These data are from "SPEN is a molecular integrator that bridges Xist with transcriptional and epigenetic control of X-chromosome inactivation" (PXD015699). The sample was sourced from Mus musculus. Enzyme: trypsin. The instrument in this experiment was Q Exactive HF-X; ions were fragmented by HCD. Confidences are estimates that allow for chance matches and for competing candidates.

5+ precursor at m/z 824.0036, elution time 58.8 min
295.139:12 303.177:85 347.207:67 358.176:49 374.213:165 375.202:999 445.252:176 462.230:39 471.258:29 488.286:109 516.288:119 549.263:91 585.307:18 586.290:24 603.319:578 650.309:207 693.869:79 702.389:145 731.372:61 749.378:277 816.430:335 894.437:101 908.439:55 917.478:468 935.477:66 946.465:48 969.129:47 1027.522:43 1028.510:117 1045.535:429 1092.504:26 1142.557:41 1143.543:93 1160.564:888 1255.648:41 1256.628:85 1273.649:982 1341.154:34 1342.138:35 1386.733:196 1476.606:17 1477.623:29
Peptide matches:
1. KALMGSFDDKVEDHGVVMSHPVGIMPGSASTSVVTSSEAR 60%
2. something unlisted 40%
Neutral mass: 4114.982 Da
Ions assigned:
y(3)-NH3	358.18
y(3)	375.20
y(4)	462.23
y(5)	549.26
y(6)	650.31
y(7)-H2O	731.37
y(7)	749.38
b(25)^3	894.44
y(9)-H2O	917.48
y(9)	935.48
b(20)^2	1092.50
b(25)^2	1341.15